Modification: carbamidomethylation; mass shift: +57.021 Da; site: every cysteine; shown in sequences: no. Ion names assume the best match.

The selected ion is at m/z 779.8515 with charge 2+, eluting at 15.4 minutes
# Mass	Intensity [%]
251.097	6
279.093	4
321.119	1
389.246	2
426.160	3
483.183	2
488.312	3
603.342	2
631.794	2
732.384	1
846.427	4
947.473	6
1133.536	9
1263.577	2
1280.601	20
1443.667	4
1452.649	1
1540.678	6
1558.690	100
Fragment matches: a2 (251.097), b2 (279.093), y3 (389.246), b3 (426.160), b4 (483.183), y4 (488.312), y5 (603.342), y11-H2O++ (631.794), y6 (732.384), y7 (846.427), y8 (947.473), y10 (1133.536), y11-NH3 (1263.577), y11 (1280.601), y12 (1443.667), p (1558.690)
Call: DYFGETNEDVNKK
Estimated confidence: 99%
Modifications: none | Chemical formula: C67H99N17O26 | Precursor mass error: -4.0 ppm | Matched intensity: 96% | Bonds covered: 10 of 12 | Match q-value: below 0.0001 | Measured neutral mass: 1557.688 Da | Residues the ladder does not order: N11-K13

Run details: Digestion: trypsin.